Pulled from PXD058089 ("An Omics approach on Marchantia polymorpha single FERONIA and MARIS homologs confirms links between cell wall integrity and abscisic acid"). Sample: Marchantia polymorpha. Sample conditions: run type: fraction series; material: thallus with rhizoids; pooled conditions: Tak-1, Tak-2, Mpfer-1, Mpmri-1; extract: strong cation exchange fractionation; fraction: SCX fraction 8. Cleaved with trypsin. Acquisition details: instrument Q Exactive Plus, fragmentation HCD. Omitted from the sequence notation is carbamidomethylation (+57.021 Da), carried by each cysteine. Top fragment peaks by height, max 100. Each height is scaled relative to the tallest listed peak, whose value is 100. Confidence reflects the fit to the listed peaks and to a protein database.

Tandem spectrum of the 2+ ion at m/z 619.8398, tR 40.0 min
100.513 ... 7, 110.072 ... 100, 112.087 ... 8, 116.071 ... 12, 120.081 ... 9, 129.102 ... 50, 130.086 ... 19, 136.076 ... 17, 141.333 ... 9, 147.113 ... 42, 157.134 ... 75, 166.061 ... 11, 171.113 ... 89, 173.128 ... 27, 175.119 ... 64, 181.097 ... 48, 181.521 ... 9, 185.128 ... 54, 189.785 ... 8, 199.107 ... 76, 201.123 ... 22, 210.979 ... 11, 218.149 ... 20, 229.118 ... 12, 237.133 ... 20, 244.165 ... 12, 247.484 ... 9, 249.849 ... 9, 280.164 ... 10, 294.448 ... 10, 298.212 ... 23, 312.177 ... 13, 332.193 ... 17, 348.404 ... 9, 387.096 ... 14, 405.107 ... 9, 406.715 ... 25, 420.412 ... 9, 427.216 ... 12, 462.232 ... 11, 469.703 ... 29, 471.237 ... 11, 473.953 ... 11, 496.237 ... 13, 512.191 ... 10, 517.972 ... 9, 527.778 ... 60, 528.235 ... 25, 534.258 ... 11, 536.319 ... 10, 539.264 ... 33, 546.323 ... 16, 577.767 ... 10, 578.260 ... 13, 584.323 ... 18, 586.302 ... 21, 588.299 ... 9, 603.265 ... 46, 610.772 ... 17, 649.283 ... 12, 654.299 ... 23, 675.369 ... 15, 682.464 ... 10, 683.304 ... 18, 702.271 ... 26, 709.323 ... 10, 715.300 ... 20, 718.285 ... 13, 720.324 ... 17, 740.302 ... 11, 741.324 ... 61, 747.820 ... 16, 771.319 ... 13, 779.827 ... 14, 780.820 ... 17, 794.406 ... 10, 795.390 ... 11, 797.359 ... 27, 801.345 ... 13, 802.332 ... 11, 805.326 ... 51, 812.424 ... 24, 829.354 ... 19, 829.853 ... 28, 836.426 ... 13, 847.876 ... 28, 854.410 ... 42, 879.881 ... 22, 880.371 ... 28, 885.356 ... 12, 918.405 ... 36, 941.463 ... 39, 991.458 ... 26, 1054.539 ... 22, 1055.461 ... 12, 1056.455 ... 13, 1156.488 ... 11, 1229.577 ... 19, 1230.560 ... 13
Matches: {"ALLEHETLNAK": 0.99}
Modified residues: none; Chemical formula: C54H91N15O18; Calculated monoisotopic mass: 1237.6667 Da; Explained intensity: 31%; Bonds covered: 10 of 10; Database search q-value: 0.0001; Order not fixed by the main ion series: none
Marked peaks:
ion	m/z
imm. H	110.07
a2	157.13
y9++	527.78
b2	185.13
y1-H2O	129.10
y1	147.11
y8	941.46
y7++	406.72
y7	812.42
b3	298.21
y9	1054.54
y2-NH3	201.12
y2	218.15
y1-NH3	130.09
y10++	584.32
y3	332.19
y5	546.32
y6	675.37
y8++	471.24
y7-NH3	795.39
y8-H2O++	462.23
b7	794.41